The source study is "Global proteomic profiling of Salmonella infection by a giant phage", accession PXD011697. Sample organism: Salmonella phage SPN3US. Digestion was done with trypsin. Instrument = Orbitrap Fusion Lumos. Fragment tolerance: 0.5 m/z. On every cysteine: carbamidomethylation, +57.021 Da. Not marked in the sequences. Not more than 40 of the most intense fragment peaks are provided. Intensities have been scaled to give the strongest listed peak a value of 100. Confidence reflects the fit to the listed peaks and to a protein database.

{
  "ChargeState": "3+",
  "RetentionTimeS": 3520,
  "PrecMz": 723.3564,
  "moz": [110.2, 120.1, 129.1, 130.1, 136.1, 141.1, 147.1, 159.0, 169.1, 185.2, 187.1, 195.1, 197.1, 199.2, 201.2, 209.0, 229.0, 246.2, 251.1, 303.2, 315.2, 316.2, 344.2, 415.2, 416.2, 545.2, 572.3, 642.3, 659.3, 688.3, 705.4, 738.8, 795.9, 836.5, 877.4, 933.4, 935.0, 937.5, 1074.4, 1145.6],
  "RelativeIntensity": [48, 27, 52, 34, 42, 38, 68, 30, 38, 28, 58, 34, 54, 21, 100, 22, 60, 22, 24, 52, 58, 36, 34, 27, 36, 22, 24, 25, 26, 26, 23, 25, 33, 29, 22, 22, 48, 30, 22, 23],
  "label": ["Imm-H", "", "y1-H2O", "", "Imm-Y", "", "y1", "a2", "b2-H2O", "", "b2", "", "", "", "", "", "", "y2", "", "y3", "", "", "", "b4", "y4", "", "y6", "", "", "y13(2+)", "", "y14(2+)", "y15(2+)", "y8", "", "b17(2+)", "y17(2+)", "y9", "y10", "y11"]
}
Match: ADIDYNTSE(me)AHTTYGVIGVK
Estimated confidence: 0.85
Next best: other (prob. 0.15)
Chemical formula: C95H146N24O34
Calculated monoisotopic mass: 2167.0433 Da
Bonds covered: 15 of 19
Precursor neutral mass: 2167.047 Da
Order not shown by the fragments: A1-D2, S8-E9, T13-Y14, G15-V16